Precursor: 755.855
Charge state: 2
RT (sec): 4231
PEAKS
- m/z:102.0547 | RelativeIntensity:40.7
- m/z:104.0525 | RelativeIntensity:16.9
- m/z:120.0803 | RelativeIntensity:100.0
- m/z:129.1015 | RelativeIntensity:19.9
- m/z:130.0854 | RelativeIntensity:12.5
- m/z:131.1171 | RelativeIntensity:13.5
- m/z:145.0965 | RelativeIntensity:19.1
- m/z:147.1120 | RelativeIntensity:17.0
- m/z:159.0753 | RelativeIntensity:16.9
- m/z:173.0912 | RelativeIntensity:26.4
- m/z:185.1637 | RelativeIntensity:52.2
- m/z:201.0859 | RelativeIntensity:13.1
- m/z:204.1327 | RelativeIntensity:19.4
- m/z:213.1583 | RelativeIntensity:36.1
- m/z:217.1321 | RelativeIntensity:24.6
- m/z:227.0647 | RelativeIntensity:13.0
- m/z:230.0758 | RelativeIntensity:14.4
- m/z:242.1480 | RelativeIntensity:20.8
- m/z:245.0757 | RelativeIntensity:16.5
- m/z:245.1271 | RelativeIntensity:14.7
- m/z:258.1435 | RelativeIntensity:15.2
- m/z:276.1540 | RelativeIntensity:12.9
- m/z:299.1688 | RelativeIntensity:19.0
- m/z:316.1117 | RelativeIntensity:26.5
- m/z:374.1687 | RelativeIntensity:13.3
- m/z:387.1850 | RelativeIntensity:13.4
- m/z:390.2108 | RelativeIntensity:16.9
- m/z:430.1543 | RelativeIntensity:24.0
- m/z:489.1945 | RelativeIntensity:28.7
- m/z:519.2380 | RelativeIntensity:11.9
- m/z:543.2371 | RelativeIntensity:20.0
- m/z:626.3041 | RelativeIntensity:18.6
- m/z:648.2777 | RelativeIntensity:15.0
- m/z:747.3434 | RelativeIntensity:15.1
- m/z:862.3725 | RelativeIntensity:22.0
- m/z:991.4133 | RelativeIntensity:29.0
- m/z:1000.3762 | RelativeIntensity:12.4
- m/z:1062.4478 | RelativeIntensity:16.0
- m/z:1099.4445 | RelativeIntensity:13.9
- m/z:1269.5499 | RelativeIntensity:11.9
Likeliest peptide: IVMNSFENGEWGK (90%)
Monoisotopic mass: 1509.6922 Da
Cleavages seen: 4 of 12
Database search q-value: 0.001
From protein: Galectin (bma-lec-1, A0A0K0JMF7)
Taxon: Brugia malayi
Neutral mass: 1509.695 Da
Order not fixed by the main ion series: I1-V2, M3-E10
Peak assignments: immonium E at 102.0547; immonium M at 104.0525; immonium F at 120.0803; y_1-H2O at 129.1015; y_1-NH3 at 130.0854; y_1 at 147.1120; a_2 at 185.1637; y_2 at 204.1327; b_2 at 213.1583; y_3 at 390.2108; int ENGE at 430.1543; prec-NH3^2+ at 747.3434

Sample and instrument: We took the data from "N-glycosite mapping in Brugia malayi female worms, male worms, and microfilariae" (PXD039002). Sampled organism(s): Brugia malayi. The enzyme used for digestion was trypsin. Instrument used: Q Exactive. Fragmentation used: HCD.